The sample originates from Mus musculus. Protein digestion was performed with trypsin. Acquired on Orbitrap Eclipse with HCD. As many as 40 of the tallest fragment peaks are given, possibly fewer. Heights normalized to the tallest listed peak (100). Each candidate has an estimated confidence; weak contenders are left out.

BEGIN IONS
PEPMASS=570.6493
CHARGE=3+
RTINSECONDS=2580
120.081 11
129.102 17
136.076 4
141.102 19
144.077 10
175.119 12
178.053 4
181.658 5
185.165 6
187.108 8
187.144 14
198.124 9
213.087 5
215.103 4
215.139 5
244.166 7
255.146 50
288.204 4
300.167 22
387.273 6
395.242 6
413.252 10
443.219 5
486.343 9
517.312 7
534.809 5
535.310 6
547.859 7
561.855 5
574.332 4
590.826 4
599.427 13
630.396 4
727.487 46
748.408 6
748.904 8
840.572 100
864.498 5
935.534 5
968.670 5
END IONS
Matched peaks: 120.081 = imm. F; 175.119 = y1; 187.144 = a2; 215.139 = b2; 517.312 = y4; 630.396 = y5; 748.408 = y12^2; 748.904 = y12^2 M+1; 864.498 = y7; 935.534 = y8
Possible peptides:
1. TLNNK[Carbamidomethyl]FASFIDKVR (confidence 0.70)
2. anything else (confidence 0.30)
Neutral mass: 1708.926 Da